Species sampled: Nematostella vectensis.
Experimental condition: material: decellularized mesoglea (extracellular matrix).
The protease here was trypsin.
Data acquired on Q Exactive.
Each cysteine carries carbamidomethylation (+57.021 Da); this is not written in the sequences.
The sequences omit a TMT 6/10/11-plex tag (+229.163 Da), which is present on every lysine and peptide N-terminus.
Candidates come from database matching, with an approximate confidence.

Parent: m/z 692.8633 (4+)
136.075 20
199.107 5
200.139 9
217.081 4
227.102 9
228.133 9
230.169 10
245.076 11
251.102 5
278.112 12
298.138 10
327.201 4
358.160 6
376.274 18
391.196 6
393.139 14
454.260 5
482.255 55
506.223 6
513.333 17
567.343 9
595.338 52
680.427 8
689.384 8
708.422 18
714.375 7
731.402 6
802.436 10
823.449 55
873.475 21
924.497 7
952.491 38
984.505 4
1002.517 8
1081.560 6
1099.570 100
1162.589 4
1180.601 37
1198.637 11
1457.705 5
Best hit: DHLIDELDYNLVPEAAW(+31.99)HK
Certainty: high, 90%
Close rivals: n/a
Modifications: dioxidation on W17
Formula: C120[13C]8H192N28[15N]2O38
Theoretical neutral mass: 2767.4223 Da
Intensity explained: 98%
Bonds covered: 15 of 18
Species: Nematostella vectensis
Stretches of unproven order: D1-H2, L7-D8, Y9-N10
Peak labels:
376.274 y1
513.333 y2
731.402 y3
802.436 y4
873.475 y5
1002.517 y6
1099.570 y7
1198.637 y8
482.255 b2
595.338 b3
708.422 b4
823.449 b5
952.491 b6
1180.601 b8
1457.705 b10
714.375 y3-NH3
984.505 y6-H2O
1081.560 y7-H2O
1162.589 b8-H2O
454.260 a2
567.343 a3
680.427 a4
924.497 a6
199.107 internal PE-CO
200.139 internal NL-CO
217.081 internal DE-CO
227.102 internal PE
228.133 internal NL
245.076 internal DE
278.112 internal YN
298.138 internal PEA
327.201 internal NLV
358.160 internal IDE
391.196 internal YNL
393.139 internal DYN
506.223 internal LDYN
136.075 immonium Y
230.169 whole tag